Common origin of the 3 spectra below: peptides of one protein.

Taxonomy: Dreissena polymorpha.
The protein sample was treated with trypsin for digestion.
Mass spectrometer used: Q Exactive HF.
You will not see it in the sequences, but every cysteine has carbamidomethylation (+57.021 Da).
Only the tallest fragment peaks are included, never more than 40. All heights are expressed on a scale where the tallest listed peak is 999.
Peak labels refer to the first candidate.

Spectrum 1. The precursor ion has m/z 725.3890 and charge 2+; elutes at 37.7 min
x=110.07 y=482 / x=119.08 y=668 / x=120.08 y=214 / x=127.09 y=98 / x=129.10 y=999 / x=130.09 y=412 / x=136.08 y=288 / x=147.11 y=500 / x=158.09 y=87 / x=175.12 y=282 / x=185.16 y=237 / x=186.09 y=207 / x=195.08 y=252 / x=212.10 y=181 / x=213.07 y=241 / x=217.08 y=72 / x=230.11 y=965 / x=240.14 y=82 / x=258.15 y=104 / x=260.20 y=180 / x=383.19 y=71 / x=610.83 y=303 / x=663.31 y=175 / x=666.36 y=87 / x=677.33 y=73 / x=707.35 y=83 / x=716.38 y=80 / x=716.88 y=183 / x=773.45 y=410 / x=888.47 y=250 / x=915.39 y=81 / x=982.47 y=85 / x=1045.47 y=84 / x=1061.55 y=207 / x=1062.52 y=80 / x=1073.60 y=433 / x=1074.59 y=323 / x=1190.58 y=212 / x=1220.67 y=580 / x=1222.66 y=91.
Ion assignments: 120.08 is imm(F) | 129.10 is y1-H2O | 130.09 is y1-NH3 | 147.11 is y1 | 212.10 is b2-H2O | 230.11 is b2 | 260.20 is y2 | 610.83 is y10++ | 666.36 is y11-NH3++ | 677.33 is b6 | 716.38 is precursor-H2O++ | 716.88 is precursor-NH3++ | 773.45 is y6 | 888.47 is y7 | 1061.55 is b9 | 1073.60 is y9 | 1190.58 is b10 | 1220.67 is y10
Peptide call: TQFGKDLRDELK (very strong, 99%)

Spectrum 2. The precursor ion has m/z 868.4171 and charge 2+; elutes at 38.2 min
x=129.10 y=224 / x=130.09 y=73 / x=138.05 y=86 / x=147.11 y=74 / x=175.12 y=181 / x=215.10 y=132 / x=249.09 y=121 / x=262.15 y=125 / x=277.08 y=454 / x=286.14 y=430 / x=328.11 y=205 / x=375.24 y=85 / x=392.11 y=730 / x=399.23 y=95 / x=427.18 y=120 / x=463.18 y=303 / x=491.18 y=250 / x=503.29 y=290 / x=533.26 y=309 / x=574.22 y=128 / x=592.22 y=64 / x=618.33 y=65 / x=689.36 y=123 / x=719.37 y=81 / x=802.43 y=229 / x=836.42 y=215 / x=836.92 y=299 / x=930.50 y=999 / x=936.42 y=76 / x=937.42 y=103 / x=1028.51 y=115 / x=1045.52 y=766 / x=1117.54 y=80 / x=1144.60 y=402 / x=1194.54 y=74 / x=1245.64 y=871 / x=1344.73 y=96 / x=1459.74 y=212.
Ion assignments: 129.10 is y1-H2O | 130.09 is y1-NH3 | 147.11 is y1 | 215.10 is internal-DV | 249.09 is a2 | 277.08 is b2 | 328.11 is b3-CH4SO | 392.11 is b3 | 427.18 is b4-CH4SO | 463.18 is a4 | 491.18 is b4 | 503.29 is y4 | 574.22 is b5-H2O | 592.22 is b5 | 618.33 is y5 | 689.36 is y6 | 836.42 is precursor-CH4SO++ | 836.92 is precursor-CH4SO++ 13C | 930.50 is y9 | 1028.51 is y10-NH3 | 1045.52 is y10 | 1144.60 is y11 | 1245.64 is y12 | 1459.74 is y14
Peptide call: M[Oxidation]EDVTVDGALADREAK (strong, 90%)

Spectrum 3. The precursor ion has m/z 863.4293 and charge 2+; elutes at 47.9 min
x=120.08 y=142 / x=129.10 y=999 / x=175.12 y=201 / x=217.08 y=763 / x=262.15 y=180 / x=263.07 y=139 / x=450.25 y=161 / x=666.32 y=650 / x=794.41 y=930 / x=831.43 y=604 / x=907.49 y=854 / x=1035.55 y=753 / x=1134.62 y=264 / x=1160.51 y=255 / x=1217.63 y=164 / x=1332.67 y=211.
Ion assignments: 120.08 is imm(F) | 175.12 is y1 | 217.08 is b2 | 263.07 is internal-DM[Oxidation] | 450.25 is y3 | 666.32 is y5 | 794.41 is y6 | 831.43 is precursor-CH4SO++ | 907.49 is y7 | 1035.55 is y8 | 1134.62 is y9
Peptide call: SEIDM[Oxidation]VQIKSEFQR (very strong, 99%)

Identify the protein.
Annexin (DPMN_055249, A0A9D4HQH4).

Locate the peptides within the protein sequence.
TQFGKDLRDELK (59-70), MEDVTVDGALADREAK (162-177), SEIDMVQIKSEFQR (277-290).

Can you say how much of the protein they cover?
42 of its 319 residues (13%).